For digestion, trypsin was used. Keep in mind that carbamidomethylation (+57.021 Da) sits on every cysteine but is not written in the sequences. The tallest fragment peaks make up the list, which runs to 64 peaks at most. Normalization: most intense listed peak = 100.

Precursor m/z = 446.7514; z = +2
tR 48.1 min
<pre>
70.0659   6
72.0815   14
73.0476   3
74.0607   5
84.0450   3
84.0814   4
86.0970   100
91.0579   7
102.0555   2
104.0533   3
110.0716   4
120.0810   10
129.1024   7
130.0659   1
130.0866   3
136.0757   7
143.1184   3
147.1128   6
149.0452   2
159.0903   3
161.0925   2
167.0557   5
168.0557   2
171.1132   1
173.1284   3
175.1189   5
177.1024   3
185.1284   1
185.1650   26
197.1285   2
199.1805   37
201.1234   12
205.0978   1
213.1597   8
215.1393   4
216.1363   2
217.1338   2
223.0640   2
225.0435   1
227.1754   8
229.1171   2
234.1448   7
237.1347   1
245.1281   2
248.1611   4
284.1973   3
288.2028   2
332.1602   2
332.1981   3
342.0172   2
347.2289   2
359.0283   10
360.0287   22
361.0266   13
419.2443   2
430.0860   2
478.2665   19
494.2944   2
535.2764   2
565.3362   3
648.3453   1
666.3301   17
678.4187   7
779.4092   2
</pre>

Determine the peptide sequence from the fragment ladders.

Given a precursor m/z of 446.7514 and a charge of 2+, the neutral mass equals 891.488 Da.

From a start of water plus a proton (19.018), the y ions read from the C-terminal end:
y1 147.1128: +128.0950 = K
y2 234.1448: +87.0320 = S
y4 478.2665: +244.1217 = a gap consistent with F + P, or L/I + M
y6 666.3301: +188.0636 = a gap consistent with G + M, or S + T
y7 779.4092: +113.0791 = L/I
Interval from the last y ion to the full peptide (MH+): 113.09 = L/I

In the b series, reading runs from the N-terminus and begins at a proton (1.007):
b2 227.1754: +226.1681 = a mass that would fit L/I + L/I
b3 284.1973: +57.0219 = G

b 284.1973 plus y 478.2665 differs from the neutral mass plus two protons by 131.04 = M

These steps get as far as LLGM[gap 244.1217]SK, leaving the gaps open. Each L may be isoleucine.

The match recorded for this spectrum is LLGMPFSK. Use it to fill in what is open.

The gap of 244.1217 is PF, calculated 244.121.
Peptide mass: 891.489 Da (calculated).

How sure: 99%
Marked peaks:
| m/z | ion |
|---|---|
| 86.0970 | imm L/I |
| 199.1805 | a2 |
| 478.2665 | y4 |
| 666.3301 | y6 |
| 120.0810 | imm F |
| 227.1754 | b2 |
| 129.1024 | y1-H2O |
| 234.1448 | y2 |
| 147.1128 | y1 |
| 70.0659 | imm P |
| 84.0814 | imm K-NH3 |
| 104.0533 | imm M |
| 284.1973 | b3 |
| 130.0866 | y1-NH3 |
| 143.1184 | LG-CO internal |
| 217.1338 | PF-CO internal |
| 245.1281 | PF internal |
| 332.1602 | PFS internal |
| 779.4092 | y7 |
| 216.1363 | y2-H2O |
| 171.1132 | LG internal |